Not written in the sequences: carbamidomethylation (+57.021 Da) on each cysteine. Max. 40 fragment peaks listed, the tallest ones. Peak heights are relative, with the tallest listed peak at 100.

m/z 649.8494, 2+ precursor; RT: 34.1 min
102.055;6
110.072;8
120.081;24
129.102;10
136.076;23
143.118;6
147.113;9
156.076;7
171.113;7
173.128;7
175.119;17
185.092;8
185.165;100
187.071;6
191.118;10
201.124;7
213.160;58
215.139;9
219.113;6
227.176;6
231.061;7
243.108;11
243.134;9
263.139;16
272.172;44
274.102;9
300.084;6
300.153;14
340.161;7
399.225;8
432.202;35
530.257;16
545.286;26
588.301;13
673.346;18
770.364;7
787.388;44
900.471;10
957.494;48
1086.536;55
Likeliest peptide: VLEGLNQLCPR
Posterior probability: 0.99
Other possibilities: none close
Elemental formula: C55H95N17O17S; Precursor error: +2.3 ppm; Cleavages seen: 9 of 10; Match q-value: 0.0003
Fragment annotation: {"102.06": "immonium E", "143.12": "internal GL-28", "171.11": "internal GL", "175.12": "y1", "185.17": "a2", "187.07": "internal EG", "213.16": "b2", "215.14": "internal LE-28", "243.11": "internal NQ", "243.13": "internal LE", "272.17": "y2", "300.15": "internal LEG", "399.23": "b4", "432.20": "y3", "545.29": "y4", "673.35": "y5", "770.36": "y6-17", "787.39": "y6", "900.47": "y7", "957.49": "y8", "1086.54": "y9"}

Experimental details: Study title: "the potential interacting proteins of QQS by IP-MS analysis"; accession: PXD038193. Taxon: Arabidopsis thaliana. Experimental condition: material: anthers; time: flower stage 12-15; genotype: QQS overexpression (35S:QQS-Flag); extract: anti-FLAG immunoprecipitation. Protein digestion was performed with trypsin. Acquisition: HCD on LTQ.